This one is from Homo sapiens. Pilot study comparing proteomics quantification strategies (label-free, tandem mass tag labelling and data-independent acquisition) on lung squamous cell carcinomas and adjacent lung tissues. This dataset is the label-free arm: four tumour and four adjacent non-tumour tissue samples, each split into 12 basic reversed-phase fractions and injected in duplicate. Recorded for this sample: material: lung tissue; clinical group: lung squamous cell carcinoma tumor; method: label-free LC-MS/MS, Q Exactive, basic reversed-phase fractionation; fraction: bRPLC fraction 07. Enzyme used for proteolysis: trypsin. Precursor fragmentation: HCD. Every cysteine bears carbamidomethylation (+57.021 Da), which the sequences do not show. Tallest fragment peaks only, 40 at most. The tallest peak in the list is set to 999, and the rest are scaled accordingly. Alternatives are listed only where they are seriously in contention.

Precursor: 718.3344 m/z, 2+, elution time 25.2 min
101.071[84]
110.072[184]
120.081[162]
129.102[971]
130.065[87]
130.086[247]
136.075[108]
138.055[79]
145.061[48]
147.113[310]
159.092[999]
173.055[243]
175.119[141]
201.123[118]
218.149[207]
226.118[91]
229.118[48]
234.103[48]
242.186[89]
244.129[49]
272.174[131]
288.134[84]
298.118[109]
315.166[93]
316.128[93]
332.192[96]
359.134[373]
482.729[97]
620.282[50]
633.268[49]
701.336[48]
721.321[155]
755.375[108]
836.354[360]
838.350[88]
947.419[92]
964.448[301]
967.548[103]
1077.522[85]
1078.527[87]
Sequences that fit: {"[Carbamyl]-EWLKDTCGANAK": "99%"}
Calculated monoisotopic mass: 1434.6562 Da
Share of listed intensity explained: 71%
Protein's organism: Homo sapiens
Observed mass: 1434.654 Da
Fragment matches:
ion	m/z
y1-H2O	129.102
y1-NH3	130.086
a1	145.061
y1	147.113
Imm-W	159.092
b1	173.055
y2-NH3	201.123
y2	218.149
internal LK	242.186
internal KD	244.129
y3-NH3	315.166
y3	332.192
b2	359.134
y9++	482.729
y6	620.282
y7	721.321
y8	836.354
y9-NH3	947.419
y9	964.448